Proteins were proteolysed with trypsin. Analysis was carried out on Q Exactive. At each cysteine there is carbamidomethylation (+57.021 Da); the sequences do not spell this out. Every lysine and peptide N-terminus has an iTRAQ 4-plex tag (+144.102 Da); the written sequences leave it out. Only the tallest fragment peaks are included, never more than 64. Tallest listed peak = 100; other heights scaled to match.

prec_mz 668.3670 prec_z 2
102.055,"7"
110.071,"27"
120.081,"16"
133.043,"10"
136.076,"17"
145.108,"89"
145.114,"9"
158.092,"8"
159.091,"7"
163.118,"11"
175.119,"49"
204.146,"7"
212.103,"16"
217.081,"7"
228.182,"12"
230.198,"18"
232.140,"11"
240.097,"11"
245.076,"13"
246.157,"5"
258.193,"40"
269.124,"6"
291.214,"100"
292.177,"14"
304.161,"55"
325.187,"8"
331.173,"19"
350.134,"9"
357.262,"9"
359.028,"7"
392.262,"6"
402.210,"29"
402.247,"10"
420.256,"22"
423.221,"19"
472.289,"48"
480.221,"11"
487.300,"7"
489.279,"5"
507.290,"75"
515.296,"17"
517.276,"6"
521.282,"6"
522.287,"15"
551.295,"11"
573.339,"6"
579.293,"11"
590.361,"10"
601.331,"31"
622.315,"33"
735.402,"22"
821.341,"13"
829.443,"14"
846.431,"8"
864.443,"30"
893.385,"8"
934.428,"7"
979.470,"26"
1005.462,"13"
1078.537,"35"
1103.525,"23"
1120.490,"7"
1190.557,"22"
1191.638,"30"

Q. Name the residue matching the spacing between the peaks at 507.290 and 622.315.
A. The residue mass of aspartate (D) is 115.027, which matches the gap of 115.025.

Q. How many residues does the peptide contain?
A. The peptide has 9 residues.

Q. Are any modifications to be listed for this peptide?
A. No modifications to list.

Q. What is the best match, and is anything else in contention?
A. IVDEIDSEK
Assignment confidence: near certain
Other contenders: none

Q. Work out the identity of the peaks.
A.
- 291.214: y1
- 145.108: tag ion
- 507.290: y3
- 472.289: b3
- 258.193: b1
- 1078.537: y8
- 622.315: y4
- 601.331: b4
- 864.443: y6
- 979.470: y7
- 420.256: y2
- 735.402: y5
- 230.198: a1
- 829.443: b6
- 245.076: internal-DE
- 402.247: y2-H2O
- 357.262: b2
- 846.431: y6-H2O
- 217.081: internal-SE
- 102.055: immonium E
- 573.339: a4
- 489.279: y3-H2O

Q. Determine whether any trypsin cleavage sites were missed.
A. Zero.

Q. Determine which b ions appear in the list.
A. b1, b2, b3, b4 and b6.